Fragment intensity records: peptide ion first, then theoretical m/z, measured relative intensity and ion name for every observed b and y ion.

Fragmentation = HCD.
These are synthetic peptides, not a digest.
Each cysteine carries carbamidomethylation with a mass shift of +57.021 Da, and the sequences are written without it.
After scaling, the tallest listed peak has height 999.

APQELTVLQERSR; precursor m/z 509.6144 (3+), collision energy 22
169.10:159 b2
297.16:45 b3
394.72:45 y6++
426.20:68 b4
444.26:68 y7++
494.78:295 y8++
539.28:45 b5
551.32:272 y9++
615.84:477 y10++
679.87:999 y11++
728.40:114 y12++

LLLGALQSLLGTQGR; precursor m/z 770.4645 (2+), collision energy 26
175.12:30 y1
227.18:559 b2
232.14:150 y2
340.26:140 b3
360.20:150 y3
397.28:70 b4
461.25:190 y4
468.32:500 b5
480.27:20 y9++
518.27:999 y5
536.81:30 y10++
581.40:280 b6
600.84:40 y12++
631.35:539 y6
657.38:699 y13++
709.46:190 b7
713.92:70 y14++
744.44:280 y7
796.49:180 b8
831.47:769 y8
909.58:170 b9
959.53:719 y9
1022.66:140 b10
1072.61:440 y10
1079.68:30 b11
1143.65:130 y11
1180.73:20 b12
1200.67:410 y12
1308.79:10 b13
1313.75:150 y13

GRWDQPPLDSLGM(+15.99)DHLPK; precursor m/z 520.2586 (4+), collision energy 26
147.11:50 y1
214.13:30 b2
244.17:180 y2
258.12:20 b4++
322.15:130 b5++
357.25:30 y3
370.68:150 b6++
407.20:50 y7++
419.20:130 b7++
446.90:70 y12+++
463.74:60 y8++
475.75:30 b8++
479.25:999 y13+++
494.31:30 y4
507.26:80 y9++
515.24:190 b4
533.26:60 b9++
564.77:330 y10++
609.34:30 y5
612.29:20 b16+++
621.31:160 y11++
643.29:919 b5
669.84:969 y12++
718.37:470 y13++
735.35:10 b13++
740.35:10 b6
756.37:10 y6
813.39:80 y7
839.91:20 y15++
926.48:10 y8
1013.51:30 y9
1128.54:30 y10

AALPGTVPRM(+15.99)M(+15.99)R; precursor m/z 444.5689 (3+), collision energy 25
143.08:60 b2
256.17:50 b3
490.24:90 y8++
538.77:999 y9++
595.31:110 y10++
630.83:30 y11++

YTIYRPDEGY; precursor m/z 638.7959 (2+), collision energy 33
182.08:300 y1
239.10:160 y2
265.12:340 b2
368.15:10 y3
378.20:20 b3
580.22:200 y5
697.37:110 b5
736.33:300 y6
899.39:939 y7
909.45:130 b7
1012.47:999 y8
1038.49:80 b8
1095.51:120 b9
1113.52:380 y9

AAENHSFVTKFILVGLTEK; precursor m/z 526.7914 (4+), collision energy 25
143.08:270 b2
147.11:70 y1
245.65:50 y4++
262.12:30 b5++
276.16:30 y2
305.63:40 b6++
323.69:180 y6++
377.20:170 y3
379.17:40 b7++
380.23:60 y7++
383.24:30 y10+++
486.93:50 b13+++
490.29:80 y4
543.27:30 b10++
547.31:999 y5
573.67:50 y15+++
574.36:40 y10++
611.68:250 y16+++
616.81:150 b11++
624.88:50 y11++
646.38:519 y6
654.69:959 y17+++
673.35:460 b12++
674.42:120 y12++
678.37:939 y18+++
729.89:549 b13++
747.95:60 y13++
757.33:70 b7
759.46:210 y7
791.47:40 y14++
807.94:110 b15++
856.39:100 b8
872.55:80 y8
957.44:70 b9
1019.61:90 y9

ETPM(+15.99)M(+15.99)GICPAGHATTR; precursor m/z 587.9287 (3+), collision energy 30
293.16:333 y5++
321.67:166 y6++
377.21:166 y3
405.71:721 y8++
448.25:333 y4
485.73:610 y9++
542.27:111 y10++
570.78:444 y11++
585.31:222 y5
642.33:610 y6
644.30:444 y12++
713.37:222 y7
717.82:277 y13++
766.34:610 y14++
810.42:999 y8
970.45:277 y9

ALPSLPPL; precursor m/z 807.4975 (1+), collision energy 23
326.21:999 y3
369.21:30 b4
439.29:20 y4
482.30:110 b5
579.35:50 b6
623.38:170 y6

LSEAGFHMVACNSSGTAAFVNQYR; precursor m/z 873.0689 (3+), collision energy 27
175.12:180 y1
201.12:60 b2
330.17:60 b3
338.18:70 y2
401.20:50 b4
449.23:40 y7++
466.24:50 y3
580.28:440 y4
659.29:50 b12++
679.35:509 y5
702.81:180 b13++
742.35:70 b7
825.36:140 b16++
826.42:839 y6
896.39:60 b18++
897.46:999 y7
968.49:569 y8
972.46:230 b9
1043.50:260 b10
1069.54:180 y9
1126.56:340 y10
1213.60:200 y11

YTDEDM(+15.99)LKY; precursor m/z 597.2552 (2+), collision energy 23
182.08:370 y1
265.12:519 b2
310.18:200 y2
380.15:50 b3
506.72:70 b8++
515.72:70 y8++
570.30:60 y4
685.32:110 y5
814.37:110 y6
884.33:80 b7
929.39:999 y7
1012.43:150 b8
1030.44:400 y8